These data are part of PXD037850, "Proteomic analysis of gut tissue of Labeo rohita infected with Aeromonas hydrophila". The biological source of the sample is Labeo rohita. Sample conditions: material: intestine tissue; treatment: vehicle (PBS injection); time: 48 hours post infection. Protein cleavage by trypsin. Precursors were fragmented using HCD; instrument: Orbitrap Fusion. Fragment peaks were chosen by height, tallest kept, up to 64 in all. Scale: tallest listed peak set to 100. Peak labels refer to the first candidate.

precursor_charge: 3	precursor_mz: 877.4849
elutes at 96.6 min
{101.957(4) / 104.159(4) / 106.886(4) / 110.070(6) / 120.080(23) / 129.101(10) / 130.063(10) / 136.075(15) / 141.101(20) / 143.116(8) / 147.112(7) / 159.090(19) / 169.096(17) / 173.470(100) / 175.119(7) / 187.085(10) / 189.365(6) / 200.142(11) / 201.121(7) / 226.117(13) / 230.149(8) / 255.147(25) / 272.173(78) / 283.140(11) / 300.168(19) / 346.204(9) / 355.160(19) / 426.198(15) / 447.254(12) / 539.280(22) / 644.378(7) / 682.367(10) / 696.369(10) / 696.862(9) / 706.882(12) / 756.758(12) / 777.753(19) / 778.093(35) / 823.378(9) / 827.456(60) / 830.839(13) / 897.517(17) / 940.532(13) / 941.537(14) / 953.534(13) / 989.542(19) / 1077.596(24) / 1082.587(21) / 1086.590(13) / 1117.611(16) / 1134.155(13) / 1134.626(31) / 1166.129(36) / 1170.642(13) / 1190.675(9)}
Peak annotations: 147.112 (y1) | 346.204 (y3) | 447.254 (y4) | 827.456 (y8) | 940.532 (y9) | 1077.596 (y10) | 1190.675 (y11) | 953.534 (y17(2+)) | 1117.611 (y21(2+)) | 1166.129 (y22(2+)) | 777.753 (y22(3+)) | 300.168 (b2) | 129.101 (y1-H2O) | 272.173 (a2) | 226.117 (internal PAG) | 355.160 (internal PAGE) | 539.280 (internal PAGEAL) | 110.070 (Imm-H) | 159.090 (Imm-W) | 778.093 (y22(3+) 13C) | 941.537 (y9 13C)
Best candidate: WLPAGEALLQM(+15.99)ITIHLPSPVTAQK
Confidence: very likely
Modified residues: oxidation on M11 | Elemental formula: C121H196N30O33S | Theoretical neutral mass: 2629.4302 Da | Precursor error: +1.0 ppm | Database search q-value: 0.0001 | Stretches of unproven order: W1-L2, A4-A7, L8-T13, P17-V20, A22-Q23